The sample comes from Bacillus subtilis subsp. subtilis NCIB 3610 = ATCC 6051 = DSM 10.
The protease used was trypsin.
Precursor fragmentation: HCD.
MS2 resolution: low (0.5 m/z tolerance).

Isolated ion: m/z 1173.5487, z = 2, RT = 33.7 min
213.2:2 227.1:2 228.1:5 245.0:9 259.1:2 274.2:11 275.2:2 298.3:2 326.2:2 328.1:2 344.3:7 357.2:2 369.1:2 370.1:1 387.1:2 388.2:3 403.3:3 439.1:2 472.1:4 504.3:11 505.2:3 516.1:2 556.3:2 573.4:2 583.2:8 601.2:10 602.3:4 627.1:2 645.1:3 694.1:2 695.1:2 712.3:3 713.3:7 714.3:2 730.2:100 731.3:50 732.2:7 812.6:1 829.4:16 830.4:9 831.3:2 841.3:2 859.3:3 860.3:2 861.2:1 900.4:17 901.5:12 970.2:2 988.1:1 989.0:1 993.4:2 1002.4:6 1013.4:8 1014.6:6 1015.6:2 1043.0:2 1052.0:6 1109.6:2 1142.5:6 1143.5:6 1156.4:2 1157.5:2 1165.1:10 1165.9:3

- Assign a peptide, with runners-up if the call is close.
  EDVKEEEESEELAVPETEVR
Estimated confidence: 99%
Other contenders: -

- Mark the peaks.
  b2-H2O = 227.1, b2 = 245.0, y2 = 274.2, b3-H2O = 326.2, b4 = 472.1, y4 = 504.3, y4 isotope = 505.2, b5-H2O = 583.2, b5 = 601.2, b5 isotope = 602.3, b6 or y6 = 730.2, y7 = 829.4, y7 isotope = 830.4, b7-H2O = 841.3, b7 = 859.3, b7 isotope = 860.3, y8 = 900.4, y8 isotope = 901.5, y9 = 1013.4, y9 isotope = 1014.6, y10 = 1142.5